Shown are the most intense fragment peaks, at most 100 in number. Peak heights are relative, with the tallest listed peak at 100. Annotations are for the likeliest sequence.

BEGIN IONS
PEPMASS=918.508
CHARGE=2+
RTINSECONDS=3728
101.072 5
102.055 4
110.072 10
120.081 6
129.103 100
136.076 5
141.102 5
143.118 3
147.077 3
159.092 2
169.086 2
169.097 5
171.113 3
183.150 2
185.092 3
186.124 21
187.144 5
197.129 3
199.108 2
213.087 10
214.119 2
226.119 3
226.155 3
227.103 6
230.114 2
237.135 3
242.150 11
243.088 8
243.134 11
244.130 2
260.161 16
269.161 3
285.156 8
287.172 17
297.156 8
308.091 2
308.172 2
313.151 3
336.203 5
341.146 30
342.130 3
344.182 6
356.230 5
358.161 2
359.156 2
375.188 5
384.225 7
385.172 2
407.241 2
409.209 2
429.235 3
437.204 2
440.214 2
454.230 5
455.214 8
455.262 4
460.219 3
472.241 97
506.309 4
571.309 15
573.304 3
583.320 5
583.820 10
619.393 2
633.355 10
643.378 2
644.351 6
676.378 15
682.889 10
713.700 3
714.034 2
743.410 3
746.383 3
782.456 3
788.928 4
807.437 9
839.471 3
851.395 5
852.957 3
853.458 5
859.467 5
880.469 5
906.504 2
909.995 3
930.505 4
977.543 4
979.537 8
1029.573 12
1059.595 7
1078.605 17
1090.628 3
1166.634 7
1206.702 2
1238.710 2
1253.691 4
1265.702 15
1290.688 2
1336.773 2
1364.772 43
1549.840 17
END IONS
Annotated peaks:
y2 +QL: 260.161
y3 +D: 375.188
y4 +P: 472.241
y5 +V: 571.309
y7 +HV: 807.437
y8 +V: 906.504
y9 +A: 977.543
y10 +I: 1090.628
y11 +Y: 1253.691
y14 +PAQ: 1549.840
y15++ +K: 839.471
b3 +TGK: 287.172
b4 +P: 384.225
b5 +A: 455.262
b6 +Q: 583.320
b7 +Y: 746.383
b8 +I: 859.467
b9 +A: 930.505
b10 +V: 1029.573
b11 +H: 1166.634
b11++: 583.820
b12 +V: 1265.702
b12++: 633.355
b13 +V: 1364.772
b13++: 682.889
b15++ +PD: 788.928
b16++ +Q: 852.957
y2-H2O: 242.150
y2-NH3: 243.134
y3-NH3: 358.161
y4-H2O: 454.230
y4-NH3: 455.214
b3-H2O: 269.161
a4: 356.230
a13: 1336.773
prec-NH3++: 909.995
internal-PA-CO: 141.102
internal-AV-CO: 143.118
internal-PA: 169.097
internal-AV: 171.113
internal-PD-CO: 185.092
internal-GK: 186.124
internal-VP: 197.129
internal-PD: 213.087
internal-KP: 226.155
internal-VH: 237.135
internal-PAQ: 297.156
internal-AVH: 308.172
internal-VHV: 336.203
internal-PDQ: 341.146
internal-AVHV: 407.241
internal-VPDQ: 440.214
internal-PAQY: 460.219
internal-PAQYI: 573.304
Q immonium: 101.072
H immonium: 110.072
Y immonium: 136.076
b16++ M+1: 853.458
Possible peptides:
1. TGKPAQYIAVHVVPDQL [confident]
Bond coverage: 15 of 16; Taxon: Mus musculus

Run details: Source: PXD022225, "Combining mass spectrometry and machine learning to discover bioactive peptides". Material from Mus musculus was analysed. Sample conditions: material: brain; strain: C57BL/KS; genotype: Lepr db/+; health: lean control; time: age 15 weeks. Prep note: protease digestion skipped. Method used for fragmentation: HCD.